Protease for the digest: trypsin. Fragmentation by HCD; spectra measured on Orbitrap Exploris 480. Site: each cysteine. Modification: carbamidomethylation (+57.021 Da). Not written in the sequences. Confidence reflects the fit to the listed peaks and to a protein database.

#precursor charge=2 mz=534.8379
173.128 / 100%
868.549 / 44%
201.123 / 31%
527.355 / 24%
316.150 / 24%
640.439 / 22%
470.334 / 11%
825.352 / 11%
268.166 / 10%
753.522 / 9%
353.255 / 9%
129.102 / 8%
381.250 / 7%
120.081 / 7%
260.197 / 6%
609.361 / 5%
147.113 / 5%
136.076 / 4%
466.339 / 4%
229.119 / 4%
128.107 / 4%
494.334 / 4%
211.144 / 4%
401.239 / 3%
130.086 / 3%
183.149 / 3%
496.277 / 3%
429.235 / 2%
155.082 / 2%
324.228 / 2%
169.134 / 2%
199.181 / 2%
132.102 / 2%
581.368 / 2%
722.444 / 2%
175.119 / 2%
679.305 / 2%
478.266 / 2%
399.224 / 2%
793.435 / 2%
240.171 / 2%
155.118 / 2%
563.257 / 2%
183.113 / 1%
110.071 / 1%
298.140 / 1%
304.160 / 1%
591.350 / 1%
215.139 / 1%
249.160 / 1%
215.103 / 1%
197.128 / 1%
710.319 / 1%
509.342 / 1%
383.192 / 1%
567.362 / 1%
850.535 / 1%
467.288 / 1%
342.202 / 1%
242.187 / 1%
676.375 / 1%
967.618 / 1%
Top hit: TVDILGPLIK
Estimated confidence: high, 99%
Alternatives: nothing close
Molecular formula: C50H89N11O14 | Theoretical neutral mass: 1067.6590 Da | Error: +2.1 ppm | Intensity explained: 79% | Bond coverage: 8 of 9 | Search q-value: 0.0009
Annotated peaks:
173.128 / 100% = a2
868.549 / 44% = y8
201.123 / 31% = b2
527.355 / 24% = y5
316.150 / 24% = b3
640.439 / 22% = y6
470.334 / 11% = y4
825.352 / 11% = n/a
268.166 / 10% = int. LGP
753.522 / 9% = y7
353.255 / 9% = n/a
129.102 / 8% = y1-H2O
381.250 / 7% = int. ILGP
120.081 / 7% = n/a
260.197 / 6% = y2
609.361 / 5% = n/a
147.113 / 5% = y1
136.076 / 4% = n/a
466.339 / 4% = n/a
229.119 / 4% = int. DI
128.107 / 4% = n/a
494.334 / 4% = n/a
211.144 / 4% = int. PL
401.239 / 3% = a4
130.086 / 3% = y1-NH3
183.149 / 3% = int. PL-CO
496.277 / 3% = n/a
429.235 / 2% = b4
155.082 / 2% = int. GP
324.228 / 2% = int. PLI
169.134 / 2% = n/a
199.181 / 2% = n/a
132.102 / 2% = n/a
581.368 / 2% = n/a
722.444 / 2% = n/a
175.119 / 2% = n/a
679.305 / 2% = n/a
478.266 / 2% = n/a
399.224 / 2% = int. DILG
793.435 / 2% = n/a
240.171 / 2% = n/a
155.118 / 2% = n/a
563.257 / 2% = n/a
183.113 / 1% = b2-H2O
110.071 / 1% = n/a
298.140 / 1% = b3-H2O
304.160 / 1% = n/a
591.350 / 1% = n/a
215.139 / 1% = n/a
249.160 / 1% = n/a
215.103 / 1% = int. VD
197.128 / 1% = n/a
710.319 / 1% = n/a
509.342 / 1% = n/a
383.192 / 1% = n/a
567.362 / 1% = n/a
850.535 / 1% = y8-H2O
467.288 / 1% = n/a
342.202 / 1% = int. DIL
242.187 / 1% = y2-H2O
676.375 / 1% = n/a
967.618 / 1% = y9